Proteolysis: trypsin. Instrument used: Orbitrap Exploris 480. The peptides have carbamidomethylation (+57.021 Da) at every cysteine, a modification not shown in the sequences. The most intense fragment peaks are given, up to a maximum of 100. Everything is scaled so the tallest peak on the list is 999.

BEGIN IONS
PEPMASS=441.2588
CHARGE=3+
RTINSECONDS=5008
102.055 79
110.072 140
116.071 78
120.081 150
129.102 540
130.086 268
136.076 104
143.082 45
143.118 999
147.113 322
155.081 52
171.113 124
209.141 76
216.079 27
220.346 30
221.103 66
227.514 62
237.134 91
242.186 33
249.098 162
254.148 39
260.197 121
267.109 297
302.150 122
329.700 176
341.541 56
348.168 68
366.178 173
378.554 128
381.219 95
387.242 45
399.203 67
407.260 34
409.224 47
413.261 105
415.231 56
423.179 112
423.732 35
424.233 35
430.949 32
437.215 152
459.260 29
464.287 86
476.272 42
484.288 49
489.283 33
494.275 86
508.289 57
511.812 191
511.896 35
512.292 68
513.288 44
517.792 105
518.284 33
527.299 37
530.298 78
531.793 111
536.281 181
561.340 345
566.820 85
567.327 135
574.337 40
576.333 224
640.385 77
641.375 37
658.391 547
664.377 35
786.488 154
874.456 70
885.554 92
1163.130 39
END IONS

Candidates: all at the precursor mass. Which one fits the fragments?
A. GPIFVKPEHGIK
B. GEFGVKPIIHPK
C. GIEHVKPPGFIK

It's C: GIEHVKPPGFIK.

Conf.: very strong
Matched peaks: 102.055 imm. E, 110.072 imm. H, 120.081 imm. F, 129.102 y1-H2O, 130.086 y1-NH3, 143.118 a2, 147.113 y1, 155.081 int(PG), 171.113 b2, 209.141 int(HV-CO), 237.134 int(HV), 242.186 y2-H2O, 249.098 int(EH-H2O), 260.197 y2, 267.109 int(EH), 302.150 int(PGF), 329.700 y6++, 341.541 y9+++, 348.168 int(EHV-H2O), 366.178 int(EHV), 381.219 b7++, 399.203 int(PPGF), 415.231 int(PGFI), 437.215 b4, 464.287 y4, 494.275 int(EHVK), 508.289 a5, 511.812 y9++, 531.793 b10++, 536.281 b5, 561.340 y5, 567.327 y10-H2O++, 576.333 y10++, 658.391 y6, 664.377 b6, 786.488 y7, 885.554 y8